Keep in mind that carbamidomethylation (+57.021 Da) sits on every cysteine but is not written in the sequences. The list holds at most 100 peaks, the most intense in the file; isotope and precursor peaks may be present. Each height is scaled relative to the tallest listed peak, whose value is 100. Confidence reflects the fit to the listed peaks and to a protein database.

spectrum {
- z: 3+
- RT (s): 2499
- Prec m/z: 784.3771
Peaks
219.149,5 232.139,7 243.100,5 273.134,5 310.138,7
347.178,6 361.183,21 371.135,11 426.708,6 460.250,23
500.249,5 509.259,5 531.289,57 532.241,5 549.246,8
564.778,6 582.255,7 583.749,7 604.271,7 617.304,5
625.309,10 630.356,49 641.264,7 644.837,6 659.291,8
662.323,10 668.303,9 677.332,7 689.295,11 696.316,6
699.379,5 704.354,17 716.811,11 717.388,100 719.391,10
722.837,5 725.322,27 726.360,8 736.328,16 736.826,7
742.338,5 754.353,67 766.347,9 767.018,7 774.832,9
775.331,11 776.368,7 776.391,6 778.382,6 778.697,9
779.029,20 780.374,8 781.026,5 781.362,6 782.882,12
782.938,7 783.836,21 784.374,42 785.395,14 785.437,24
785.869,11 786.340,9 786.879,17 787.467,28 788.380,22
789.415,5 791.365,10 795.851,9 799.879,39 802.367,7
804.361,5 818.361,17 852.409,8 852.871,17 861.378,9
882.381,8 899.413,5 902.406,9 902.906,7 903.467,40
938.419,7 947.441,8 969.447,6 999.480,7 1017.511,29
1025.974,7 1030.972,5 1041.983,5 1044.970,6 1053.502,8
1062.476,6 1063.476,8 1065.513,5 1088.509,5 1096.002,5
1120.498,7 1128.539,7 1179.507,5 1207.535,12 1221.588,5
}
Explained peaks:
- y2, 232.139
- y3, 361.183
- y4, 460.250
- y5, 531.289
- y6, 630.356
- y7, 717.388
- y8, 903.467
- y9, 1017.511
- y9^2, 509.259
- b6, 625.309
- b7, 754.353
- b16^2, 861.378
- y7-18, 699.379
- y9-18^2, 500.249
- y10-17, 1128.539
- y10-17^2, 564.778
- b13-17^2, 659.291
- b16-17^2, 852.871
- b17-17^2, 902.406
- a7, 726.360
- parent-17^3, 778.697
- parent^3, 784.374
- parent-17^3 isotope, 779.029
- b17-17^2 isotope, 902.906
Best match: IGPGHYEPPNGSQNWSVAVEGR - near certain
Calculated mass: 2350.1091 Da
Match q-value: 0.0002
Precursor neutral mass: 2350.109 Da
Order taken from the database: I1-Y6, P8-Q13, G21-R22

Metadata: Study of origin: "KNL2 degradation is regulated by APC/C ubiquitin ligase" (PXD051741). The sample derives from Arabidopsis thaliana. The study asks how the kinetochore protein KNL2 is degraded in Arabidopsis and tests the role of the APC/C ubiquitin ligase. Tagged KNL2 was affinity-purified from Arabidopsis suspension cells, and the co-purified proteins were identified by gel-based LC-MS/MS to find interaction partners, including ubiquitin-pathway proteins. Sample conditions: extract: IgG bead affinity purification, in-gel tryptic digest. The digesting enzyme was trypsin. Acquisition instrument: maXis.